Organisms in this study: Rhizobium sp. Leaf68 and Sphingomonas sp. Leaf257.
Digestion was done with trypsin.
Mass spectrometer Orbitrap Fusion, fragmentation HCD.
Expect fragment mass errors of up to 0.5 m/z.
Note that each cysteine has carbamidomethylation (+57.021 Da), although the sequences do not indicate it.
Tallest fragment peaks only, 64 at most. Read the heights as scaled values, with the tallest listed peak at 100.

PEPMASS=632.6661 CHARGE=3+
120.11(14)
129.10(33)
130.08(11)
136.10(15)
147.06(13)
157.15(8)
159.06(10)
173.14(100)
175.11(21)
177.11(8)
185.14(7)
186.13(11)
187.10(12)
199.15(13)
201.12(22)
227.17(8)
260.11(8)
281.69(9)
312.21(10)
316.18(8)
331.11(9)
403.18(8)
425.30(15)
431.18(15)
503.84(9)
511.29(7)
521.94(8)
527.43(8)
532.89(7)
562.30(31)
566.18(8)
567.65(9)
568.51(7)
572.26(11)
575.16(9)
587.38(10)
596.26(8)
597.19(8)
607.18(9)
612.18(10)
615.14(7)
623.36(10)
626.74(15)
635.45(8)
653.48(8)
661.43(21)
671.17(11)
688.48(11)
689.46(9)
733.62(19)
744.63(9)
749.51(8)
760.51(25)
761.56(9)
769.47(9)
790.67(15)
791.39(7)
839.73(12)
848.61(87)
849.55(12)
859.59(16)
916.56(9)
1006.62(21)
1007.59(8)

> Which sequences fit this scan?
TVDDAEMKFVVVHLHR - 99%

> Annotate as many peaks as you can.
120.11 [imm F], 173.14 [a2], 175.11 [y1], 201.12 [b2], 281.69 [y4++], 312.21 [y2], 316.18 [b3], 403.18 [a4], 425.30 [y3], 431.18 [b4], 503.84 [y8++], 562.30 [y4], 566.18 [y14+++], 626.74 [precursor-H2O+++], 661.43 [y5], 733.62 [y12++], 760.51 [y6], 761.56 [y6 13C], 791.39 [y13++], 848.61 [y14++], 859.59 [y7], 1006.62 [y8], 1007.59 [y8 13C]

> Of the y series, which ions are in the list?
y1, y2, y3, y4, y5, y6, y7, y8, y12, y13 and y14.

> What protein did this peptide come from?
DUF4170 domain-containing protein (N4G62_05365, A0ABU5LNF2, Sphingomonas sanguinis), residues 49 to 64.